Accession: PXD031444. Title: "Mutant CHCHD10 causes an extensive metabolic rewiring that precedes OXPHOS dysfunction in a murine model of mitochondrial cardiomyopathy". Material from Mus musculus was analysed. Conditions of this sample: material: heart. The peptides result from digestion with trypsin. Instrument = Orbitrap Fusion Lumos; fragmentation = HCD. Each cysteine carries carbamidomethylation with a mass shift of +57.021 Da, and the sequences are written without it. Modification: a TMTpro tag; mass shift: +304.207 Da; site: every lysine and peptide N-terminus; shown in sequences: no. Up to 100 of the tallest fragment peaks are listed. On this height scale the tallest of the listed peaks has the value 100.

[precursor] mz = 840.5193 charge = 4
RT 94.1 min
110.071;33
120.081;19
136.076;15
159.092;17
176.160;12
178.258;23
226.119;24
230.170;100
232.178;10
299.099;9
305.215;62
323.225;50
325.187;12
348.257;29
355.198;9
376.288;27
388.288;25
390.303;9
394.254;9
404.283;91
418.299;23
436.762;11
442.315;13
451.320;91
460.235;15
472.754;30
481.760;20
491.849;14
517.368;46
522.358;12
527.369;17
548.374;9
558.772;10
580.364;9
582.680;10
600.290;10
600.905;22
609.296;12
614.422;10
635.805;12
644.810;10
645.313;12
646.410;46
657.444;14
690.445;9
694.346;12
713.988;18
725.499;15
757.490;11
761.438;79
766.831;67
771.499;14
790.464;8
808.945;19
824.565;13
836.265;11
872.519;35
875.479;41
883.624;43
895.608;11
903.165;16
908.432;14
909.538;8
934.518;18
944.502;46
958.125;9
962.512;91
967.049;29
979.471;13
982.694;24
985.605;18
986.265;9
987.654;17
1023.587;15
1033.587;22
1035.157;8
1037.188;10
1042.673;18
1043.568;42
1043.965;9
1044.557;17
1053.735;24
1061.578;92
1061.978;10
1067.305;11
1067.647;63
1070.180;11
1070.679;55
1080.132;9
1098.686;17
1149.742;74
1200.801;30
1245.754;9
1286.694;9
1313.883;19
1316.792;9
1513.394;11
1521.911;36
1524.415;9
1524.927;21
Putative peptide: VLEDNSVPQVKDIIFAVKK
Estimated probability: 99%
Next best: none
Mods: only the fixed ones
Calculated monoisotopic mass: 3358.0382 Da
Matched intensity: 59%
Bonds covered: 17 of 18
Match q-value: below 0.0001
Organism: Mus musculus
Observed mass: 3358.048 Da
Residues whose order the peaks leave open: P8-Q9
Peak assignments: 120.081 [imm F]; 226.119 [internal PQ]; 305.215 [tag ion]; 325.187 [internal VPQ]; 376.288 [a1+]; 404.283 [b1+]; 442.315 [y2++]; 451.320 [y1+]; 491.849 [y3++]; 517.368 [b2+]; 527.369 [y4++]; 600.905 [y5++]; 646.410 [b3+]; 657.444 [y6++]; 713.988 [y7++]; 757.490 [internal PQVK]; 761.438 [b4+]; 766.831 [y12+++]; 771.499 [y8++]; 836.265 [precursor-NH3++++]; 872.519 [internal PQVKD]; 875.479 [b5+]; 883.624 [y2+]; 909.538 [b11++]; 934.518 [a6+]; 944.502 [b6-H2O+]; 962.512 [b6+]; 967.049 [b12++]; 982.694 [y3+]; 985.605 [internal PQVKDI]; 987.654 [y9++]; 1023.587 [b13++]; 1033.587 [a7+]; 1037.188 [y10++]; 1043.568 [b7-H2O+]; 1044.557 [b7-NH3+]; 1053.735 [y4+]; 1061.578 [b7+]; 1080.132 [b14++]; 1149.742 [y12++]; 1200.801 [y5+]; 1286.694 [b9+]; 1313.883 [y6+]